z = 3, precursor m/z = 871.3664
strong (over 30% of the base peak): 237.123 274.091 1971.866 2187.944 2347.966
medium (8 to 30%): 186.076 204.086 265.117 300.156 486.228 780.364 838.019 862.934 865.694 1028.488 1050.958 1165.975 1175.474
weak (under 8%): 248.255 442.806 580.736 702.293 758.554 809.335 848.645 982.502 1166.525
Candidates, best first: {"TYC[Carbamidomethyl]SEPEKVDKDNEDFQESNR and a sodium ion in place of a proton (+21.982 Da), position not fixed by the fragments": 0.40}
Precursor neutral mass: 2611.077 Da
Fragment annotation: {"a(2)": 237.123, "b(2)": 265.117, "y(9)²⁺": 580.736, "y(11)²⁺": 702.293, "y(6)": 780.364, "y(13)²⁺": 809.335, "p-NH3³⁺": 865.694, "y(17)²⁺": 1050.958, "y(19)-NH3²⁺": 1165.975, "y(16)": 1971.866, "y(18)": 2187.944, "y(19)": 2347.966}

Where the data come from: The sample material stems from Homo sapiens. Conditions of this sample: material: cerebrospinal fluid. Digestion was done with trypsin. The mass spectrometer used for acquisition was Q Exactive. Fragment m/z values are singly charged equivalents where a charge could be assigned, and as recorded otherwise.